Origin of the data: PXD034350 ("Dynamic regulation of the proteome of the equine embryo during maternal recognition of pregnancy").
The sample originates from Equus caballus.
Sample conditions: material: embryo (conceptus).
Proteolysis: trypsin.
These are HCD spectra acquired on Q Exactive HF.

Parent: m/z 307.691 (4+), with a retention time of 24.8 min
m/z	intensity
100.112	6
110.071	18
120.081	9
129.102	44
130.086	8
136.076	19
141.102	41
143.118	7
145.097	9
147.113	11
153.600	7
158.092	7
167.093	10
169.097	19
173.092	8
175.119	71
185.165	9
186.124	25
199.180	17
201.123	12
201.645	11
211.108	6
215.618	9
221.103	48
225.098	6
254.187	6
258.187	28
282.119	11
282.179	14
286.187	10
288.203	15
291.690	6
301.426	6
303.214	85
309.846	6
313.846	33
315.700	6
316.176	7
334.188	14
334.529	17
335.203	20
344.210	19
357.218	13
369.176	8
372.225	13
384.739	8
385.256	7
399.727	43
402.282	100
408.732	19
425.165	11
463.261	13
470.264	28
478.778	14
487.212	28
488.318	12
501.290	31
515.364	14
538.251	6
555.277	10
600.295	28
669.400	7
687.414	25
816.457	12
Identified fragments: 175.119 -> y1 +R, 303.214 -> y2 +K, 402.282 -> y3 +V, 201.645 -> y3++, 515.364 -> y4 +I, 258.187 -> y4++, 315.700 -> y5++ +D, 687.414 -> y6 +G, 344.210 -> y6++, 816.457 -> y7 +E, 408.732 -> y7++, 501.290 -> y8++ +K(cam), 334.529 -> y8+++, 372.225 -> y9+++ +I, 158.092 -> y1-NH3, 286.187 -> y2-NH3, 385.256 -> y3-NH3, 669.400 -> y6-H2O, 335.203 -> y6-H2O++, 399.727 -> y7-H2O++, 199.180 -> a2, 487.212 -> K(cam)EGD internal
Rank 1: LIK(cam)EGDIVKR
Estimated probability: 45%
Could also be: (cam)-LIKEGDIVKR (prob. 45%)
Localization is not certain.
Observed mass: 1226.735 Da